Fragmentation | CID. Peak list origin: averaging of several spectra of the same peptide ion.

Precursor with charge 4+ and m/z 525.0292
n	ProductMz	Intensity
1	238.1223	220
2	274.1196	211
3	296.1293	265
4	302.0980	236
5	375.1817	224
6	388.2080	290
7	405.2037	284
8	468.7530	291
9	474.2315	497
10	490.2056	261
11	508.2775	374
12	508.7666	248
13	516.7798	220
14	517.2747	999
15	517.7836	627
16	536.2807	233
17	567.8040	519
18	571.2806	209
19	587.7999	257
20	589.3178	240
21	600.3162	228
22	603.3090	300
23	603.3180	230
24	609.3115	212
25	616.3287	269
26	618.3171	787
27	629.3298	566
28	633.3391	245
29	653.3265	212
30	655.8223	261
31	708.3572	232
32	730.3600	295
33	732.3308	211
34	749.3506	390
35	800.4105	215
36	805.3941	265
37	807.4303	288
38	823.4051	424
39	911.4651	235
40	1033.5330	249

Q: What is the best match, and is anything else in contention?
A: LC[Carbamidomethyl]LSFQLTTPLGHTFKPH
Assignment confidence: very high

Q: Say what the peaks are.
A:
y5 629.3298
y7 823.4051
y8²⁺ 468.7530
y9 1033.5330
y9²⁺ 517.2747
y10²⁺ 567.8040
y11²⁺ 618.3171
b2 274.1196
b4 474.2315
b6 749.3506
y6-NH3²⁺ 375.1817
y7-H2O 805.3941
y9-H2O²⁺ 508.2775
y9-NH3²⁺ 508.7666
y11-H2O²⁺ 609.3115
y13-NH3²⁺ 730.3600
b6-NH3 732.3308
internal GHT 296.1293
internal PLGHTF 653.3265
y9²⁺ 13C 517.7836

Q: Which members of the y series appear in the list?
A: y5, y7, y8, y9, y10 and y11.

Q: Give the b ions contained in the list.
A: b2, b4 and b6.

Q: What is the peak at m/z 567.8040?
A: Assignment for m/z 567.8040: y10²⁺, i.e. the last 10 residues (TPLGHTFKPH), charge 2+.